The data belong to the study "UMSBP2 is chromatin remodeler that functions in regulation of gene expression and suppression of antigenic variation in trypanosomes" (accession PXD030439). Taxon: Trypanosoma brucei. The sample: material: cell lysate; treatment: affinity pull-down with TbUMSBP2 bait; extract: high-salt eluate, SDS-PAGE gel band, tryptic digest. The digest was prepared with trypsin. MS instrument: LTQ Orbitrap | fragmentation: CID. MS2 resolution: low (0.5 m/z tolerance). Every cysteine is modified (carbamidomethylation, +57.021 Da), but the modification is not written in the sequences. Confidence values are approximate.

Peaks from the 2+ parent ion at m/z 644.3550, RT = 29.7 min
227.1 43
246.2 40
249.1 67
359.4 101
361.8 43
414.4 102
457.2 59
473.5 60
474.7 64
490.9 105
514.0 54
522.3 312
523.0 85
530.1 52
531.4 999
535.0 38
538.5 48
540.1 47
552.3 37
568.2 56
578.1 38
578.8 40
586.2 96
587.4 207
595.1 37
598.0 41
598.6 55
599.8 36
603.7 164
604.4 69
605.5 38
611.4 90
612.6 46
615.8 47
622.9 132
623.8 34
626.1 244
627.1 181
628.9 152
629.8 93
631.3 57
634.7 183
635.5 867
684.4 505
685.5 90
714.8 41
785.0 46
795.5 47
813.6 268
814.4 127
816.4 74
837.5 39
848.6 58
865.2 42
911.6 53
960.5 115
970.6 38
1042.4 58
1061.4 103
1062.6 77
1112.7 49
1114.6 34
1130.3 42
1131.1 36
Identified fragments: 246.2 [y2 +AR] | 359.4 [y3 +I] | 587.4 [y5 +ID] | 684.4 [y6 +P] | 813.6 [y7 +E] | 960.5 [y8 +M(+15.99)] | 1061.4 [y9 +T] | 531.4 [y9^2] | 227.1 [b2 +LL] | 604.4 [b5 +TM(+15.99)E] | 1042.4 [b9] | 795.5 [y7-H2O] | 522.3 [y9-H2O^2] | 586.2 [b5-H2O] | 635.5 [p-H2O^2] | 685.5 [y6 13C] | 1062.6 [y9 13C]
Proposed peptides:
1. LLTM(+15.99)EPIDIAR (0.99)
Modified residues: oxidation on M4; Elemental formula: C56H98N14O18S; Monoisotopic mass: 1286.6904 Da; Error: +3.9 ppm; Matched intensity: 55%; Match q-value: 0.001; Source protein: Uncharacterized protein (Tb03.30P12.360, Q57ZD7); Position in protein: 326-336; Protein's organism: Trypanosoma brucei; Observed mass: 1286.695 Da; Order not fixed by the main ion series: I7-D8, A10-R11